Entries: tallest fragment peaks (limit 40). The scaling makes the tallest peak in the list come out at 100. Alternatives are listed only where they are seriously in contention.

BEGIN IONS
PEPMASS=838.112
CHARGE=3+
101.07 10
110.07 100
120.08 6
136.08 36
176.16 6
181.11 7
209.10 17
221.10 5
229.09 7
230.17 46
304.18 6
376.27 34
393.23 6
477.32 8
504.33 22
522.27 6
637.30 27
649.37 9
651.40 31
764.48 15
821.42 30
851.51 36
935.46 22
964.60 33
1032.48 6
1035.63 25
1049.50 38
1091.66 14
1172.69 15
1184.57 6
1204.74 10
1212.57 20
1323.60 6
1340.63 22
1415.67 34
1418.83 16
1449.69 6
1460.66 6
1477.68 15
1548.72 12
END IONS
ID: (+229.16)-YEDALNNYQHALSLFQK(+229.16), possible, 60% / (+229.16)-YEDAINNYQHALSLFQK(+229.16), possible, 40%
Fragment assignments (first sequence):
101.07: Imm-Q
110.07: Imm-H
120.08: Imm-F
136.08: Imm-Y
181.11: internal HA-CO
209.10: internal HA
229.09: internal NN
230.17: cleaved tag
376.27: y1+
393.23: b1+
504.33: y2+
522.27: b2+
637.30: b3+
651.40: y3+
764.48: y4+
821.42: b5+
851.51: y5+
935.46: b6+
964.60: y6+
1032.48: b7-NH3+
1035.63: y7+
1049.50: b7+
1172.69: y8+
1184.57: a8+
1212.57: b8+
1323.60: b9-NH3+
1340.63: b9+
1449.69: a10+
1460.66: b10-NH3+
1477.68: b10+
1548.72: b11+

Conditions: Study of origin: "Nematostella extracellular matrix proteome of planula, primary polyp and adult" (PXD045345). Sample origin: Nematostella vectensis. The sample: material: decellularized mesoglea (extracellular matrix). The protease used was trypsin. Which instrument? Q Exactive.